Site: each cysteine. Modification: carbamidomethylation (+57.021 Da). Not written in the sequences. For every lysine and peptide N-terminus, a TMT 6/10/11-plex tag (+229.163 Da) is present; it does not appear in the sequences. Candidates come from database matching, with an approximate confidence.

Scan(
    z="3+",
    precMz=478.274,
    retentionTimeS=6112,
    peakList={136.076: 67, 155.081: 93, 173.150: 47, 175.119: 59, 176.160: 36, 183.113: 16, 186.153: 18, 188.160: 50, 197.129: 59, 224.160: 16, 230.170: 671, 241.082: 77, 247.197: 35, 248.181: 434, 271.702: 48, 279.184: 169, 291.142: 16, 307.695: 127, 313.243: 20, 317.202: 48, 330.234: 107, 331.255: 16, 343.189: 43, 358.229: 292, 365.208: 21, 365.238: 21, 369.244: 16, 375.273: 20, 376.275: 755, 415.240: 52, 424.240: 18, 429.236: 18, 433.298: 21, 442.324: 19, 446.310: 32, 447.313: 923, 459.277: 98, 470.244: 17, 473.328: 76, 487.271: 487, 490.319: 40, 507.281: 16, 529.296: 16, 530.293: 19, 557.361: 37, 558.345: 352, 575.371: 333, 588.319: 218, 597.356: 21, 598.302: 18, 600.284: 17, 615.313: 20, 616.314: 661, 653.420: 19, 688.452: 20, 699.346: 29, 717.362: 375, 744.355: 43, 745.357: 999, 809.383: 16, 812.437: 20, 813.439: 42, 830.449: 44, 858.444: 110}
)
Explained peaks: y1 +K 376.275, y2 +A 447.313, y2^2 224.160, y3 +Q 575.371, y4 +L 688.452, b1 +Q 358.229, b2 +E 487.271, b3 +E 616.314, b4 +E 745.357, b5 +L 858.444, y3-H2O 557.361, y3-NH3 558.345, b2-NH3 470.244, b3-H2O 598.302, a1 330.234, a2 459.277, a3 588.319, a4 717.362, a5 830.449, intact tag 230.170
Sequence: QEEELQAK
Probability: 0.99
Alternatives: none found
Modified residues: only the fixed ones
Elemental formula: C56[13C]8H107N13[15N]2O21
Calculated monoisotopic mass: 1431.7975 Da
Bonds covered: 7 of 7
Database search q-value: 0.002
Precursor neutral mass: 1431.800 Da
Order taken from the database: none

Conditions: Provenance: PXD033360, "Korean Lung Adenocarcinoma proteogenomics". Sampled organism(s): Homo sapiens. The protease used was trypsin. Data were collected with HCD fragmentation on Q Exactive.